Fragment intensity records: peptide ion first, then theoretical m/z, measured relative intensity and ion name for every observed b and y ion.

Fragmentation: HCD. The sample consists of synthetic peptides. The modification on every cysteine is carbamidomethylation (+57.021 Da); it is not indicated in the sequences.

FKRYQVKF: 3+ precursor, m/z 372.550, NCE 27
166.09 26 y1
216.64 2 b3(2+)
276.17 1 b2
294.18 7 y2
362.20 1 b5(2+)
393.25 2 y3
411.73 7 b6(2+)
420.74 17 y6(2+)
475.78 13 b7(2+)
484.79 100 y7(2+)
723.39 7 b5
822.46 11 b6
840.47 1 y6

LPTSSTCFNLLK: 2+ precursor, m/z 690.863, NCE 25
147.11 8 y1
211.14 12 b2
260.20 5 y2
312.19 7 b3
373.28 2 y3
399.22 3 b4
486.26 2 b5
487.32 2 y4
585.79 4 y10(2+)
634.32 100 y11(2+)
747.33 1 b7
794.42 5 y6
895.47 8 y7
982.50 9 y8
1008.45 3 b9
1069.53 14 y9
1121.53 3 b10
1170.58 20 y10
1234.61 2 b11
1267.64 3 y11

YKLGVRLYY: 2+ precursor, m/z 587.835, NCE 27
182.08 5 y1
292.17 40 b2
345.14 3 y2
405.25 17 b3
415.77 2 b7(2+)
497.30 12 b8(2+)
506.30 35 y8(2+)
561.34 1 b5
614.33 5 y4
713.40 4 y5
717.44 2 b6
770.42 45 y6
830.52 3 b7
883.50 100 y7
993.59 3 b8
1011.60 3 y8

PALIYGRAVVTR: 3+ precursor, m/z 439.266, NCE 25
169.10 22 b2
175.12 1 y1
282.18 8 b3
379.74 4 y7(2+)
461.27 24 y8(2+)
517.81 37 y9(2+)
574.35 100 y10(2+)
609.87 88 y11(2+)

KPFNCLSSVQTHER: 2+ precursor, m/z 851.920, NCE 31
175.12 28 y1
226.15 23 b2
304.16 12 y2
373.22 19 b3
441.22 13 y3
487.27 7 b4
542.27 25 y4
647.30 8 b5
665.81 11 y11(2+)
670.33 27 y5
700.34 6 b12(2+)
739.35 20 y12(2+)
760.38 11 b6
769.40 13 y6
787.87 100 y13(2+)
847.41 9 b7
856.43 33 y7
943.46 85 y8
1033.51 4 b9
1056.54 41 y9
1216.57 31 y10
1330.62 49 y11
1477.69 40 y12
1528.72 5 b13
1574.74 23 y13

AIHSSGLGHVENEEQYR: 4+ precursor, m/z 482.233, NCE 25
175.12 16 y1
185.13 2 b2
233.62 3 y3(2+)
298.15 1 y4(2+)
322.19 9 b3
333.68 1 b7(2+)
338.18 47 y2
363.52 1 b11(3+)
401.54 2 b12(3+)
409.22 3 b4
430.72 11 b9(2+)
444.55 3 b13(3+)
466.24 100 y3
480.26 10 b10(2+)
496.25 2 b5
544.78 30 b11(2+)
553.27 9 b6
581.27 2 y15(3+)
595.28 27 y4
601.80 72 b12(2+)
630.78 1 y10(2+)
666.32 86 b13(2+)
723.38 1 b8
724.33 1 y5
730.84 14 b14(2+)
860.44 2 b9
959.51 1 b10

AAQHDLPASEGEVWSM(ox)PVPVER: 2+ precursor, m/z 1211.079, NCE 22
175.12 22 y1
304.16 8 y2
408.20 8 b4
500.28 48 y4
523.23 32 b5
636.31 100 b6
696.40 25 y6
804.40 8 b8
843.44 5 y7
891.43 10 b9
930.47 10 y8
1020.47 12 b10
1076.01 10 y19(2+)
1116.55 18 y9
1140.04 8 y20(2+)
1206.54 10 b12
1215.62 5 y10
1305.61 12 b13
1401.68 12 y12
1491.69 5 b14
1617.76 5 y14
1725.75 8 b16
1785.85 40 y16
1898.93 8 y17
1921.87 15 b18

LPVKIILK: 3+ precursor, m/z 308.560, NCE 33
147.11 100 y1
211.14 8 b2
260.20 76 y2
357.27 5 y6(2+)
373.28 45 y3
405.79 7 y7(2+)
438.31 55 b4
486.36 39 y4
551.39 17 b5
614.46 50 y5
713.53 28 y6

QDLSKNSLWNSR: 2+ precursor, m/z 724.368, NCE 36
175.12 19 y1
244.09 36 b2
262.15 9 y2
357.18 18 b3
376.19 19 y3
502.77 6 y8(2+)
546.28 6 y9(2+)
562.27 32 y4
602.83 8 y10(2+)
660.34 6 y11(2+)
675.36 23 y5
762.39 57 y6
876.43 100 y7
1004.53 37 y8
1091.56 51 y9
1204.64 18 y10